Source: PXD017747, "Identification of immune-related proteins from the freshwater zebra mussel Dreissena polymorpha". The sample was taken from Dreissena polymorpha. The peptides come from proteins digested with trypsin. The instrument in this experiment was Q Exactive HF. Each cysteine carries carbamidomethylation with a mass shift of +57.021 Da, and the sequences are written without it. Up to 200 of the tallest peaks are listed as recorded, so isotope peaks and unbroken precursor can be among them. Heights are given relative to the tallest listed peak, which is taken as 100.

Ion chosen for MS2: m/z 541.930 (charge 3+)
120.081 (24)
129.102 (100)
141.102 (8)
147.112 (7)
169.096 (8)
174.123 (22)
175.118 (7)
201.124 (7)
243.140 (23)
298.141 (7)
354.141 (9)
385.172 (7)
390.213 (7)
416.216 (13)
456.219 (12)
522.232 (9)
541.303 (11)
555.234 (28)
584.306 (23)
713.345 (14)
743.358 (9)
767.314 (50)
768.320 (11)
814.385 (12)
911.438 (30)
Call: KAESPAEPATDHWGK
How sure: 99%
PTMs: none; Elemental formula: C71H106N20O24; Matched intensity: 56%; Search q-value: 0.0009; Species: Dreissena polymorpha; Order not shown by the fragments: K1-S4, P5-A6, T10-H12, W13-G14
Peaks accounted for: 147.112 y1; 390.213 y3; 743.358 y6; 814.385 y7; 911.438 y8; 456.219 y8++; 416.216 b4; 584.306 b6; 713.345 b7; 129.102 y1-H2O; 298.141 int. PAE; 354.141 int. TDH; 385.172 int. AESP; 522.232 int. PATDH